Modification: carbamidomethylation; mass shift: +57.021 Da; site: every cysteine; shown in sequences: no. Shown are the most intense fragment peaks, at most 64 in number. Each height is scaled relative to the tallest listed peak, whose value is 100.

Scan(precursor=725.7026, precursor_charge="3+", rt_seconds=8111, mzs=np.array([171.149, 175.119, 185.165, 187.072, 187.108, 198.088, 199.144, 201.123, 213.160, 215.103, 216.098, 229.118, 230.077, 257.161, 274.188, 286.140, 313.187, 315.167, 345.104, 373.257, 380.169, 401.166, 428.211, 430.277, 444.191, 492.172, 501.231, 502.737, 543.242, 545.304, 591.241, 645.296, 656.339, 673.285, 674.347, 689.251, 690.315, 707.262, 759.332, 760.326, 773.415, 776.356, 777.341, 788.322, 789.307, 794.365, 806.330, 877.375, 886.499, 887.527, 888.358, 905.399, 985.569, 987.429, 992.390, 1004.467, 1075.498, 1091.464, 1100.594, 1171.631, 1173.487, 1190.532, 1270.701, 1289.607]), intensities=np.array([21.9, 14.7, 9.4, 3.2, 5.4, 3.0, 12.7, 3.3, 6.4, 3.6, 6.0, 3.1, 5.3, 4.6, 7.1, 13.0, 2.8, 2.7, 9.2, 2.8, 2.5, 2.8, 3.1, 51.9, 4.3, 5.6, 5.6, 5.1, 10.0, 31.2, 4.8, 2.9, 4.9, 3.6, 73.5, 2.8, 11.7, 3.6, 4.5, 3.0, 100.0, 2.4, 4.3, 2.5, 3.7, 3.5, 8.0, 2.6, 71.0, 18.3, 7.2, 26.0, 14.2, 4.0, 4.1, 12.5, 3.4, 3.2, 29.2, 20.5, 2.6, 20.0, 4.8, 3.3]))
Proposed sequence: VVNDDFSQVADVLVEDGVVR (near certain, 99%)
Elemental formula: C94H151N25O34
Matched intensity: 87%
Backbone bonds with an ion: 18 of 19
Source protein: Dihydropyrimidinase (Dpys, Q63150)
Observed mass: 2174.086 Da
Residues whose order the peaks leave open: none
Peak assignments: 171.149 is a2, 175.119 is y1, 185.165 is internal-VL-CO, 187.072 is internal-AD, 187.108 is internal-DV-CO, 198.088 is internal-SQ-H2O, 199.144 is b2, 201.123 is internal-VE-CO, 213.160 is internal-VL, 215.103 is internal-DV, 216.098 is internal-SQ, 229.118 is internal-VE, 230.077 is internal-ND, 257.161 is y2-NH3, 274.188 is y2, 286.140 is internal-VAD, 313.187 is b3, 315.167 is internal-SQV, 345.104 is internal-NDD, 373.257 is y3, 401.166 is internal-VEDG, 428.211 is b4, 430.277 is y4, 492.172 is internal-NDDF, 543.242 is b5, 545.304 is y5, 656.339 is y6-H2O, 673.285 is b6-NH3, 674.347 is y6, 690.315 is b6, 759.332 is b7-H2O, 773.415 is y7, 777.341 is b7, 886.499 is y8, 905.399 is b8, 985.569 is y9, 1004.467 is b9, 1075.498 is b10, 1100.594 is y10, 1171.631 is y11, 1190.532 is b11, 1270.701 is y12, 1289.607 is b12

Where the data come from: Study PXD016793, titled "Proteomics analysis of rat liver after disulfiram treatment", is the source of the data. The sample originates from Rattus norvegicus. Liver homogenized in sodium deoxycholate buffer, reduced/alkylated (TCEP, chloroacetamide), trypsin digested, SDB-RPS StageTip cleanup; nanoLC C18 120 min gradient, Q Exactive HF-X DDA top20 HCD positive mode; MaxQuant LFQ. Experimental condition: strain: Sprague-Dawley; material: liver; treatment: disulfiram; dose: 100 mg/kg body weight; medium: standard diet; time: 12 weeks. Proteolytic enzyme: trypsin. The spectra were recorded with HCD fragmentation.